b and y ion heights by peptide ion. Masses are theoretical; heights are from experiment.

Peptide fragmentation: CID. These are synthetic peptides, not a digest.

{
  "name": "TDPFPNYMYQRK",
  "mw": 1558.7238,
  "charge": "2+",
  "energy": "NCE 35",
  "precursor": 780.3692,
  "mz": [217.0819,303.2139,314.1347,431.2725,461.2031,501.7449,550.2713,558.2559,594.3358,623.8055,672.2988,672.3319,707.3165,725.3763,729.8453,835.3621,888.4396,966.4026,1002.4825,1099.5353,1129.4659,1246.6038,1257.5245,1343.6565,1413.6256,1458.6835],
  "RelativeIntensity": [1,1,1,1,1,1,20,1,1,2,100,100,1,2,1,1,1,1,1,13,1,1,1,1,1,1],
  "ion": ["b2","y2","b3","y3","b4","y7²⁺","y8²⁺","b5","y4","y9²⁺","b6","y10²⁺","b11²⁺","y5","y11²⁺","b7","y6","b8","y7","y8","b9","y9","b10","y10","b11","y11"]
}

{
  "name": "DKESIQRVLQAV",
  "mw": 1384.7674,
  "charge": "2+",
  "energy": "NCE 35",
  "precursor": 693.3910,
  "mz": [244.1292,317.1819,343.2214,351.1768,373.1718,407.2507,429.2274,430.2660,460.2038,463.7927,478.7616,507.3087,529.3344,535.3036,573.2878,599.3329,634.8515,635.8775,685.4355,701.3464,813.4941,857.4476,926.5782,956.5160,1013.6102,1069.6000,1142.6528,1197.6586,1268.6957],
  "RelativeIntensity": [3,6,1,1,7,1,1,3,2,1,2,1,2,7,9,69,65,100,45,2,23,8,8,24,23,43,15,2,1],
  "ion": ["b2","y3","y6²⁺","b6²⁺","b3","y7²⁺","b7²⁺","y4","b4","y8²⁺","b8²⁺","y9²⁺","y5","b9²⁺","b5","b10²⁺","b11²⁺","y11²⁺","y6","b6","y7","b7","y8","b8","y9","b9","y10","b10","b11"]
}

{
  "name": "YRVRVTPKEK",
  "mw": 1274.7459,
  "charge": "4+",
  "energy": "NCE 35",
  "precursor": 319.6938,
  "mz": [138.5813,147.1128,202.6288,210.1237,234.4779,251.1552,259.1573,276.1554,286.5116,288.1743,291.5082,301.6790,319.5344,334.2065,337.7085,351.2133,371.5681,377.2207,388.2323,404.2504,419.2401,436.7587,478.7980,500.8062,501.3031,556.8486,565.3275,602.3508,701.4192],
  "RelativeIntensity": [1,14,1,1,2,19,20,47,4,21,3,56,5,9,18,2,65,47,100,10,1,12,9,40,23,2,2,1,1],
  "ion": ["y2²⁺","y1","y3²⁺","b3²⁺","y6³⁺","y4²⁺","b6³⁺","y2","y7³⁺","b4²⁺","b7³⁺","y5²⁺","y8³⁺","b8³⁺","b5²⁺","y6²⁺","y9³⁺","b9³⁺","b6²⁺","y3","b3","b7²⁺","y8²⁺","b8²⁺","y4","y9²⁺","b9²⁺","y5","y6"]
}

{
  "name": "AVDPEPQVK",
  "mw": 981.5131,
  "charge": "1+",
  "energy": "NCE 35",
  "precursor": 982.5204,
  "mz": [286.1397,374.2398,383.1925,471.2926,512.2351,600.3351,609.2878,697.3879,737.3464,812.4149,836.4149,911.4833],
  "RelativeIntensity": [1,1,1,43,1,1,1,100,2,4,7,1],
  "ion": ["b3","y3","b4","y4","b5","y5","b6","y6","b7","y7","b8","y8"]
}

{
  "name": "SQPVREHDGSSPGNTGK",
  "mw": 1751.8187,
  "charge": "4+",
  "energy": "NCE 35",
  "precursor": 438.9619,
  "mz": [147.1128,153.0946,204.1343,210.1161,216.0979,287.1532,305.1819,313.1506,330.6692,336.1616,349.1850,352.8283,365.1722,394.1829,395.8425,402.6960,412.2191,417.7145,419.2249,426.5338,445.5410,447.8763,460.2094,475.2279,476.2463,483.5553,503.7387,513.2500,528.7389,536.2450,547.2547,573.2991,590.7707,639.2971,660.3311,667.8078,671.3107,697.3628,720.8449,724.8293,747.3632,769.3713,804.3846,834.4217,919.4116,949.4486,1093.5021],
  "RelativeIntensity": [1,1,1,1,12,79,5,1,2,1,1,1,3,27,2,2,1,18,15,14,2,1,2,2,21,3,1,79,4,2,11,28,100,1,1,6,1,1,1,1,1,1,1,1,1,1,1],
  "ion": ["y1","y3²⁺","y2","y4²⁺","b2","y6²⁺","y3","b3","y7²⁺","b9³⁺","b6²⁺","y11³⁺","b10³⁺","b11³⁺","y12³⁺","y9²⁺","b4","b7²⁺","y4","b12³⁺","b13³⁺","y13³⁺","y10²⁺","b8²⁺","y5","b14³⁺","b9²⁺","y15³⁺","y11²⁺","b16³⁺","b10²⁺","y6","b11²⁺","b12²⁺","y7","b13²⁺","y13²⁺","b6","y14²⁺","b14²⁺","y8","y15²⁺","y9","b7","y10","b8","b10"]
}

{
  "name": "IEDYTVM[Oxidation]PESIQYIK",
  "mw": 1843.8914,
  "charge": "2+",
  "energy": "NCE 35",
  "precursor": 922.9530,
  "mz": [260.1969,358.1609,423.2602,489.2687,521.2242,551.3188,562.7864,612.3207,622.2719,662.8445,664.4028,721.3403,744.3762,751.4349,801.8896,866.4109,868.3757,880.4775,965.4285,977.5302,1094.4711,1124.5657,1181.5031,1223.6340,1294.5872,1324.6818,1422.6458,1487.7450,1585.7091,1602.7720,1698.7931,1731.8146],
  "RelativeIntensity": [1,4,3,1,2,5,1,1,2,1,3,11,4,7,3,1,22,2,1,100,3,74,1,18,3,16,3,2,3,2,4,1],
  "ion": ["y2","b3","y3","y8²⁺","b4","y4","y9²⁺","y10²⁺","b5","y11²⁺","y5","b6","y12²⁺","y6","y13²⁺","y14²⁺","b7","y7","b8","y8","b9","y9","b10","y10","b11","y11","b12","y12","b13","y13","b14","y14"]
}

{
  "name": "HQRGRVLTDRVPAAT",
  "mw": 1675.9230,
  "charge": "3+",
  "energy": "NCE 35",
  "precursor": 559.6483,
  "mz": [191.1026,240.1273,266.1248,318.1779,359.1925,365.1981,367.7121,415.7220,422.2259,424.2541,458.2609,472.2640,474.7780,479.2473,521.7982,532.2914,599.8488,610.3420,614.3621,628.3595,635.3484,659.8762,706.4100,708.4026,729.3890,734.4169,743.9211,779.4397,830.4366,847.5009,943.5208,948.5486,1042.5891,1063.5756,1255.7117],
  "RelativeIntensity": [2,6,4,22,10,1,4,7,2,4,6,4,3,3,6,100,2,8,41,16,1,6,4,3,5,1,5,6,9,1,5,1,9,1,1],
  "ion": ["y2","b4²⁺","b2","b5²⁺","y4","y7²⁺","b6²⁺","y8²⁺","b3","b7²⁺","y5","y9²⁺","b8²⁺","b4","y10²⁺","b9²⁺","y11²⁺","b10²⁺","y6","y12²⁺","b5","b11²⁺","y13²⁺","b12²⁺","y7","b6","b13²⁺","b14²⁺","y8","b7","y9","b8","y10","b9","y12"]
}

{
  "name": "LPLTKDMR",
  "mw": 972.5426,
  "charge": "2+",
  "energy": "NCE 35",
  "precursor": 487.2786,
  "mz": [175.1190,211.1441,275.1443,277.1891,306.1594,324.2282,382.2102,400.2227,421.1864,425.2758,430.7366,549.2814,553.3708,650.3290,668.3978,763.4131,799.4382,860.4658],
  "RelativeIntensity": [7,10,3,2,100,3,7,4,13,4,50,6,5,28,72,18,3,3],
  "ion": ["y1","b2","y4²⁺","b5²⁺","y2","b3","y6²⁺","b7²⁺","y3","b4","y7²⁺","y4","b5","y5","b6","y6","b7","y7"]
}

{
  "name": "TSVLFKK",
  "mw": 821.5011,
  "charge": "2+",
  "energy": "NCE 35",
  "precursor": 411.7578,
  "mz": [147.1128,189.0870,268.1837,275.2078,288.1554,317.7180,338.7050,361.2340,401.2395,422.2762,535.3602,548.3079,634.4286,676.4028,721.4607],
  "RelativeIntensity": [13,31,1,6,13,17,1,24,7,33,93,6,100,3,15],
  "ion": ["y1","b2","y4²⁺","y2","b3","y5²⁺","b6²⁺","y6²⁺","b4","y3","y4","b5","y5","b6","y6"]
}

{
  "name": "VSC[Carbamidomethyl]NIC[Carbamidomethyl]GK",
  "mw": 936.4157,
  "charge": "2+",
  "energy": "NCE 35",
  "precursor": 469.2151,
  "mz": [147.1128,187.1077,204.1343,239.1281,296.1496,347.1384,364.1649,376.1649,419.6809,461.1813,477.2490,574.2654,591.2919,734.2960,751.3226,791.3174,838.3546],
  "RelativeIntensity": [2,27,18,1,1,5,40,73,47,49,12,15,35,13,100,3,44],
  "ion": ["y1","b2","y2","y4²⁺","y5²⁺","b3","y3","y6²⁺","y7²⁺","b4","y4","b5","y5","b6","y6","b7","y7"]
}

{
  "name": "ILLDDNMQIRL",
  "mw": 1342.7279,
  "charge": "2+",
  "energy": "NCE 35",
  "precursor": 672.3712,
  "mz": [227.1754,288.2030,340.2595,401.2871,445.2317,455.2864,502.7451,529.3456,559.2872,570.3134,606.8239,615.8292,660.3862,684.3563,774.4291,815.3968,889.4560,943.4553,1004.4830,1056.5394,1117.5670,1212.6405,1230.6511],
  "RelativeIntensity": [19,36,5,18,3,8,1,21,69,9,100,22,14,3,17,5,20,8,41,16,60,1,1],
  "ion": ["b2","y2","b3","y3","y7²⁺","b4","y8²⁺","y4","y9²⁺","b5","b10²⁺","y10²⁺","y5","b6","y6","b7","y7","b8","y8","b9","y9","b10","y10"]
}

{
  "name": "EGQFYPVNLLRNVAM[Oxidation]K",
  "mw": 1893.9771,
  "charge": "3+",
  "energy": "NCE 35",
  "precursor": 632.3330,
  "mz": [187.0713,294.1482,315.1299,365.1853,367.7025,424.2446,462.1983,464.2537,537.8080,578.2966,587.3423,625.2617,635.8687,659.3511,716.3726,717.4003,734.3978,765.9068,790.9345,801.4254,847.4818,854.9638,874.9431,883.4745,935.4258,960.5659,1048.5098,1074.6088,1161.5939,1173.6772],
  "RelativeIntensity": [1,1,2,1,1,2,2,1,7,2,9,1,13,1,1,100,2,1,77,1,2,2,1,1,1,1,1,2,1,1],
  "ion": ["b2","y2","b3","y3","y6²⁺","y7²⁺","b4","y4","y9²⁺","y5","y10²⁺","b5","y11²⁺","b11²⁺","b12²⁺","y12²⁺","y6","b13²⁺","y13²⁺","b14²⁺","y7","y14²⁺","b15²⁺","y15²⁺","b8","y8","b9","y9","b10","y10"]
}

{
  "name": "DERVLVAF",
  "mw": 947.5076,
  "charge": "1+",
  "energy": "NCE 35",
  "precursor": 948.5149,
  "mz": [336.1918,401.1779,449.2758,500.2463,548.3442,613.3304,704.4454,712.3988,783.4359,833.4880],
  "RelativeIntensity": [1,2,1,1,1,3,16,5,9,100],
  "ion": ["y3","b3","y4","b4","y5","b5","y6","b6","b7","y7"]
}

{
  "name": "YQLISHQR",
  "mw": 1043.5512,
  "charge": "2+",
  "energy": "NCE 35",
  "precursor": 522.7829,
  "mz": [175.1190,264.1379,292.1292,303.1775,320.6799,377.2219,405.2133,435.7271,440.2365,441.2512,518.2973,527.2685,605.3293,640.3525,742.3882,753.4366,870.4468,881.4952],
  "RelativeIntensity": [4,2,61,10,1,14,39,1,12,9,1,8,2,56,5,100,5,1],
  "ion": ["y1","y4²⁺","b2","y2","y5²⁺","y6²⁺","b3","b7²⁺","y3","y7²⁺","b4","y4","b5","y5","b6","y6","b7","y7"]
}